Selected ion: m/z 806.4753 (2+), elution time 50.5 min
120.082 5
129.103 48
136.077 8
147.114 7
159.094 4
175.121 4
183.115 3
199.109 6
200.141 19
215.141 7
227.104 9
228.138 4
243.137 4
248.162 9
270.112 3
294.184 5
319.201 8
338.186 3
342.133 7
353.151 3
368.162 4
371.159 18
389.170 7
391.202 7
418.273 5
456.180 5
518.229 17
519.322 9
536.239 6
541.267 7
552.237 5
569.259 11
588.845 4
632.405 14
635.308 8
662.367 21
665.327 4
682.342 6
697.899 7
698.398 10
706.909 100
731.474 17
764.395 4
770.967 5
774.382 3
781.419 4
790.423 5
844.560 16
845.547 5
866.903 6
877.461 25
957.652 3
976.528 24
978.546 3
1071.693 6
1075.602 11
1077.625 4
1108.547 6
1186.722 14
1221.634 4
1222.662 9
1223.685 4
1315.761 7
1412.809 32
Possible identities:
1. AKPEDNLLVLTVATK - confident
Chemical formula: C72H126N18O23
Theoretical neutral mass: 1610.9243 Da
From protein: Procollagen-lysine,2-oxoglutarate 5-dioxygenase 1 (PLOD1, Q02809)
Residues: 22-36
Organism: Homo sapiens
Observed mass: 1610.936 Da
Stretches of unproven order: none
Peaks accounted for:
- 129.103: y1-H2O
- 147.114: y1
- 183.115: b2-NH3
- 199.109: int PE-CO
- 200.141: b2
- 215.141: int LT
- 227.104: int PE
- 228.138: int NL
- 248.162: y2
- 319.201: y3
- 342.133: int PED
- 418.273: y4
- 456.180: int PEDN
- 519.322: y5
- 541.267: b5
- 569.259: int PEDNL
- 588.845: b11-H2O 2+
- 632.405: y6
- 697.899: y13-H2O 2+
- 698.398: y13-NH3 2+
- 706.909: y13 2+
- 731.474: y7
- 770.967: y14 2+
- 844.560: y8
- 957.652: y9
- 1071.693: y10
- 1186.722: y11
- 1315.761: y12
- 1412.809: y13

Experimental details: The material is from Homo sapiens. Note that fragmentation was by HCD.